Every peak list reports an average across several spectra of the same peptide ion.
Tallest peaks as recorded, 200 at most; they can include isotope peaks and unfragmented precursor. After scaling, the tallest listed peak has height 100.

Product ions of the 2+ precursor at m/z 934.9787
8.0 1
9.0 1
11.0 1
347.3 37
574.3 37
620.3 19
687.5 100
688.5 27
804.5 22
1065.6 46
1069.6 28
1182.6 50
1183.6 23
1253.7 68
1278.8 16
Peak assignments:
  347.3 y(3)
  687.5 y(7)
  1065.6 y(11)
  804.5 b(9)
  1069.6 b(12)
  1182.6 b(13)
  1253.7 b(14)
  574.3 b(7)-H2O
  688.5 y(7) isotope
  1183.6 b(13) isotope
Match: GYGTVGGPN(+0.98)GHAIAPATVTK
Confidence: very likely, 90%
Next best: none found
Modifications: deamidation on N9; Elemental formula: C82H129N23O27; Backbone bonds with an ion: 5 of 19; Order taken from the database: G1-N9, G10-A12, P15-T17, V18-K20

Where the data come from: Material from Zea mays was analysed. Peptide fragmentation: HCD. Fragment m/z values are accurate only to about 0.5.